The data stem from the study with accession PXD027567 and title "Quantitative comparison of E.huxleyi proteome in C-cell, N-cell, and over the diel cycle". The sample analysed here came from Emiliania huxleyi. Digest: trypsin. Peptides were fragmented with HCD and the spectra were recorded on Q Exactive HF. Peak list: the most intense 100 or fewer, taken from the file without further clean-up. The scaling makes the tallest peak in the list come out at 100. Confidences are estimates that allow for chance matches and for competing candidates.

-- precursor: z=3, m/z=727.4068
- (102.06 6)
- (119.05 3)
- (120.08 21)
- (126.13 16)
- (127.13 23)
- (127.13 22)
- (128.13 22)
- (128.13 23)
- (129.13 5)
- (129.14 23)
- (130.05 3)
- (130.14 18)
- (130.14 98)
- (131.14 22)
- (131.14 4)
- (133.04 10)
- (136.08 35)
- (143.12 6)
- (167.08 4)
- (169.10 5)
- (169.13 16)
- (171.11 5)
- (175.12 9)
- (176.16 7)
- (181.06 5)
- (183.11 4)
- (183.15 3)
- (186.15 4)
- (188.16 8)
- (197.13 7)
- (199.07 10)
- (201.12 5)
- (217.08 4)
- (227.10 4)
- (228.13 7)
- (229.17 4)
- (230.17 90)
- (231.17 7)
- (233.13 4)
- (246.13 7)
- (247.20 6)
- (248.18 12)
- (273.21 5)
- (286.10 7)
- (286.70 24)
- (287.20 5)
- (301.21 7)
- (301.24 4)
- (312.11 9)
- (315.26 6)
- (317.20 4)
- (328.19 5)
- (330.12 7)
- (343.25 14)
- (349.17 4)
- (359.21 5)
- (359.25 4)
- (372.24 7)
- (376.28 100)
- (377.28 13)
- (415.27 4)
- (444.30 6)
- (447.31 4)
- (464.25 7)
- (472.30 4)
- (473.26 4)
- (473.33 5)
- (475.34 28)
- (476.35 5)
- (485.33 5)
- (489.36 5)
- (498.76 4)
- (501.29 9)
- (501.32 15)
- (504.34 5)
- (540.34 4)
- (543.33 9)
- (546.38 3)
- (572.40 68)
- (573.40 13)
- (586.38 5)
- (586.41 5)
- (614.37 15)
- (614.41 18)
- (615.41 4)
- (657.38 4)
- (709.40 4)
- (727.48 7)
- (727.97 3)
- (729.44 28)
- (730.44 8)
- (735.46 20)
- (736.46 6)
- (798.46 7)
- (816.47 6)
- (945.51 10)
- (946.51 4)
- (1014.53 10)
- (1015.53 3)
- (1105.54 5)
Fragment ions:
y1 +K[TMT6plex] 376.28
y2 +V 475.34
y3 +P 572.40
y3^2+ 286.70
y4 +Y 735.46
b1 +[TMT6plex]-L 343.25
b2 +T 444.30
b3 +G 501.32
b4 +L 614.41
b5 +D 729.44
b6 +S 816.47
b7 +E 945.51
b8 +C[Carbamidomethyl] 1105.54
y1-NH3 359.25
b6-H2O 798.46
a1 315.26
a3 473.33
a4 586.41
int(GL-CO) 143.12
int(PV-CO) 169.13
int(GL) 171.11
int(PV) 197.13
int(SE-H2O) 199.07
int(SE) 217.08
int(IGG) 228.13
E immonium 102.06
C(cam) immonium 133.04
Y immonium 136.08
whole tag 230.17
reporter 126.13
reporter 127.13
reporter 127.13
reporter 128.13
reporter 128.13
reporter 129.13
reporter 129.14
reporter 130.14
reporter 130.14
reporter 131.14
reporter 131.14
whole tag 13C 231.17
y3^2+ 13C 287.20
y1 13C 377.28
y2 13C 476.35
y3 13C 573.40
b4 13C 615.41
b5 13C 730.44
y4 13C 736.46
b7 13C 946.51
Candidate sequences:
1. [TMT6plex]-LTGLDSEC[Carbamidomethyl]IGGIYPVK[TMT6plex], probability 0.99
Mods: a TMT 6/10/11-plex tag on the N-terminus, carbamidomethylation on C8 and a TMT 6/10/11-plex tag on K16 | Molecular formula: C92[13C]8H164N20[15N]2O29S | Monoisotopic mass: 2179.1964 Da | Precursor error: +1.0 ppm | Share of listed intensity explained: 75% | Cleavages seen: 12 of 15 | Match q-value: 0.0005 | Measured neutral mass: 2179.199 Da